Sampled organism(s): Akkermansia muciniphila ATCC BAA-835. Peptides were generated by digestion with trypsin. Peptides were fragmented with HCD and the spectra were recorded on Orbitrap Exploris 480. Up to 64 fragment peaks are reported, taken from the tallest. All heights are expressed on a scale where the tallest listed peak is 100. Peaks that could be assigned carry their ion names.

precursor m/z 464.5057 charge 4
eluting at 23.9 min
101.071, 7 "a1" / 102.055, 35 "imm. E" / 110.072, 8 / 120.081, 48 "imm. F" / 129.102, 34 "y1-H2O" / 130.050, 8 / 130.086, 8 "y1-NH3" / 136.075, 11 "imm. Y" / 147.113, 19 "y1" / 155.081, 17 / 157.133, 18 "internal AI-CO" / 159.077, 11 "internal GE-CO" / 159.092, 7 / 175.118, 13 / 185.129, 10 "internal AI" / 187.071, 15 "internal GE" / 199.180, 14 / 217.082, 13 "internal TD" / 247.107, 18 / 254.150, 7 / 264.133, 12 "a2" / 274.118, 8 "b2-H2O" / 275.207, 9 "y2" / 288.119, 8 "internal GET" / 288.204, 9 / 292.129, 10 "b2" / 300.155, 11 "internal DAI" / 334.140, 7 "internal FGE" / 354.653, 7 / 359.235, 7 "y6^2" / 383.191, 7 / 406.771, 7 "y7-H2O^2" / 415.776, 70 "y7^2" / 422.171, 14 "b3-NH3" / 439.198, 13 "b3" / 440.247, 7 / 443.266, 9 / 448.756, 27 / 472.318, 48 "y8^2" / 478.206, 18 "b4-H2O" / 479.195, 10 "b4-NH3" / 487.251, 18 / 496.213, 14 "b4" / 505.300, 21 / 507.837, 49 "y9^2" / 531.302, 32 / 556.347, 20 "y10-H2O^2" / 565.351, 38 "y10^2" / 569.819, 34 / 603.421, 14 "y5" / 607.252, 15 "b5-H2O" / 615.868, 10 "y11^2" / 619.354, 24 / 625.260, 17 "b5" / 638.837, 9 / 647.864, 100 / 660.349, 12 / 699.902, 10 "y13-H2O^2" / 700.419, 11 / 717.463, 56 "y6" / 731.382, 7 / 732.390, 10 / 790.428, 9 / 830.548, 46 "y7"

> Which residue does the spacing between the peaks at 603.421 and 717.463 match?
The difference is 114.042, which corresponds to asparagine (N), residue mass 114.043.

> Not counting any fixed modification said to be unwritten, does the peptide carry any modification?
Negative.

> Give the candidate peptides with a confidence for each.
QYFGETDAIINSKIKK
Confidence: near certain

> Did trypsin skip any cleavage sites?
Yes, 2: after K13 and K15.

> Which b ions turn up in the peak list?
b2, b3, b4 and b5.

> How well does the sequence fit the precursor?
The expected m/z is 464.5045, making the error +2.7 ppm.

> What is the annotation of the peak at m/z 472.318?
m/z: 472.318 | Ion: y8^2 | Description: the last 8 residues (IINSKIKK), charge 2+